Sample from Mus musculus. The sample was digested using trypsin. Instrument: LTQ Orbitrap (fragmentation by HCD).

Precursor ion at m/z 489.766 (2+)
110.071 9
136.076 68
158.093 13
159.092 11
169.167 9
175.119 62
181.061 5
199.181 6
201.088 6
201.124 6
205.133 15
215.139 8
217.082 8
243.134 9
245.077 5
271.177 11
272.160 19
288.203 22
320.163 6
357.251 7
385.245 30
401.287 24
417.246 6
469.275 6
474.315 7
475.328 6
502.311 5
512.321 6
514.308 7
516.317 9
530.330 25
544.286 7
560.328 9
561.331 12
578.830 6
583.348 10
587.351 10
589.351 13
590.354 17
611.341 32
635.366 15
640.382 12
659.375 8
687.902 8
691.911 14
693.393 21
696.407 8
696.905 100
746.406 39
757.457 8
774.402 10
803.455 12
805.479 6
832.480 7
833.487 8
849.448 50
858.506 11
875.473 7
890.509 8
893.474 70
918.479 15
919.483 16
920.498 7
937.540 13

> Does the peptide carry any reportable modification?
Yes, the peptide has dimethylation on the N-terminus.

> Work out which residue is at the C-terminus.
Arginine, symbol R.

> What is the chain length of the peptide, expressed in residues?
A total of 8 residues.

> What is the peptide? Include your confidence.
[Dimethyl]-GFSLEELR (90%)

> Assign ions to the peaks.
158.093 = y1-NH3, 175.119 = y1, 205.133 = a2, 271.177 = y2-NH3, 288.203 = y2, 320.163 = b3, 417.246 = y3, 659.375 = y5, 746.406 = y6, 893.474 = y7

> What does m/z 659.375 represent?
m/z 659.375 is identified as y5, representing the last 5 residues (LEELR), charge 1+.

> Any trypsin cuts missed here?
None were missed.